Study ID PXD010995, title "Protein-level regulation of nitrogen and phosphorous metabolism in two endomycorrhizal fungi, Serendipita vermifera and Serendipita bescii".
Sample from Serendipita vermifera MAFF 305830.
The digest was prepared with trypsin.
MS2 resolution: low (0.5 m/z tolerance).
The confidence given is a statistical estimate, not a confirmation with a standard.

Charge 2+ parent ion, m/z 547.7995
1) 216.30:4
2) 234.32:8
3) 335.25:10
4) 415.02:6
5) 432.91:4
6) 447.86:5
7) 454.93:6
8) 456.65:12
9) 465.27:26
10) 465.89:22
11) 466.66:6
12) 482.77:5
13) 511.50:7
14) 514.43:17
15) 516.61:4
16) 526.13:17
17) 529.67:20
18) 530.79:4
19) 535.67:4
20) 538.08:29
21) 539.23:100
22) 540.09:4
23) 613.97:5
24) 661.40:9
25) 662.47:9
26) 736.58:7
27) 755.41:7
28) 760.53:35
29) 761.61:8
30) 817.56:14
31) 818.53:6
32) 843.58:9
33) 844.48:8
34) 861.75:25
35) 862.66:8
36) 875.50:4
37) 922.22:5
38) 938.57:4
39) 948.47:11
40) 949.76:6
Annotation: 234.32 -> y2 | 335.25 -> y3 | 938.57 -> y8 | 514.43 -> b4 | 661.40 -> b5 | 760.53 -> b6 | 861.75 -> b7 | 948.47 -> b8 | 216.30 -> y2-18 | 662.47 -> y6-18 | 843.58 -> b7-18 | 539.23 -> p-18(2+) | 761.61 -> b6 13C | 862.66 -> b7 13C
First choice: REEVFVTSK - very high
PTMs: none; Molecular formula: C48H79N13O16; Explained intensity: 52%